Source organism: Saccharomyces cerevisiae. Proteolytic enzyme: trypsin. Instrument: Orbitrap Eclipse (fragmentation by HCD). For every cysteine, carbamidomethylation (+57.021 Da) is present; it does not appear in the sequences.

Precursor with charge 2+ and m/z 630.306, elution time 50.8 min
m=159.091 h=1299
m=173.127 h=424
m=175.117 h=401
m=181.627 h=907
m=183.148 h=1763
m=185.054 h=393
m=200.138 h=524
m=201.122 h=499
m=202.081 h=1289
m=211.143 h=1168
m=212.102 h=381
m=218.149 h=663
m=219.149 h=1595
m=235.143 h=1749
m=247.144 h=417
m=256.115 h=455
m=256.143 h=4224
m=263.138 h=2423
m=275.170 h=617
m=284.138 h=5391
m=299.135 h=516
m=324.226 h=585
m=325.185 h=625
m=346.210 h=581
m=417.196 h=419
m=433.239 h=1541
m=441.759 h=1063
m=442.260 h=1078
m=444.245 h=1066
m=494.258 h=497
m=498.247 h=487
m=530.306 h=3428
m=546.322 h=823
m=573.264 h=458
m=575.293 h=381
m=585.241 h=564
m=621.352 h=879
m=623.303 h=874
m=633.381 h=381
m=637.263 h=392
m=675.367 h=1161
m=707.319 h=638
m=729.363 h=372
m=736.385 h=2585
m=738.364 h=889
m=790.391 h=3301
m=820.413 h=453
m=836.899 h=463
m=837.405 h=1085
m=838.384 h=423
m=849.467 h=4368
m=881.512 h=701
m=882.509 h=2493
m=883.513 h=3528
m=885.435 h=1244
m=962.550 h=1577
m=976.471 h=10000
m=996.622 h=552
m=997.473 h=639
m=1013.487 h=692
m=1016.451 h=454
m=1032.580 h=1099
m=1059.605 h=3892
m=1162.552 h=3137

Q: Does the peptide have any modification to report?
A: No, none.

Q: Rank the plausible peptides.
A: PWWDEISAGAK - high, 99%

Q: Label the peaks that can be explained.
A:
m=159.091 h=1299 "imm. W"
m=173.127 h=424 "n/a"
m=175.117 h=401 "n/a"
m=181.627 h=907 "n/a"
m=183.148 h=1763 "n/a"
m=185.054 h=393 "n/a"
m=200.138 h=524 "y2-H2O"
m=201.122 h=499 "y2-NH3"
m=202.081 h=1289 "n/a"
m=211.143 h=1168 "n/a"
m=212.102 h=381 "n/a"
m=218.149 h=663 "y2"
m=219.149 h=1595 "n/a"
m=235.143 h=1749 "n/a"
m=247.144 h=417 "n/a"
m=256.115 h=455 "n/a"
m=256.143 h=4224 "a2"
m=263.138 h=2423 "n/a"
m=275.170 h=617 "y3"
m=284.138 h=5391 "b2"
m=299.135 h=516 "n/a"
m=324.226 h=585 "n/a"
m=325.185 h=625 "n/a"
m=346.210 h=581 "y4"
m=417.196 h=419 "n/a"
m=433.239 h=1541 "y5"
m=441.759 h=1063 "n/a"
m=442.260 h=1078 "n/a"
m=444.245 h=1066 "n/a"
m=494.258 h=497 "n/a"
m=498.247 h=487 "n/a"
m=530.306 h=3428 "n/a"
m=546.322 h=823 "y6"
m=573.264 h=458 "y10-NH3++"
m=575.293 h=381 "n/a"
m=585.241 h=564 "b4"
m=621.352 h=879 "n/a"
m=623.303 h=874 "n/a"
m=633.381 h=381 "n/a"
m=637.263 h=392 "n/a"
m=675.367 h=1161 "y7"
m=707.319 h=638 "n/a"
m=729.363 h=372 "n/a"
m=736.385 h=2585 "n/a"
m=738.364 h=889 "n/a"
m=790.391 h=3301 "y8"
m=820.413 h=453 "n/a"
m=836.899 h=463 "n/a"
m=837.405 h=1085 "n/a"
m=838.384 h=423 "n/a"
m=849.467 h=4368 "n/a"
m=881.512 h=701 "n/a"
m=882.509 h=2493 "n/a"
m=883.513 h=3528 "n/a"
m=885.435 h=1244 "n/a"
m=962.550 h=1577 "n/a"
m=976.471 h=10000 "y9"
m=996.622 h=552 "n/a"
m=997.473 h=639 "n/a"
m=1013.487 h=692 "n/a"
m=1016.451 h=454 "n/a"
m=1032.580 h=1099 "n/a"
m=1059.605 h=3892 "n/a"
m=1162.552 h=3137 "y10"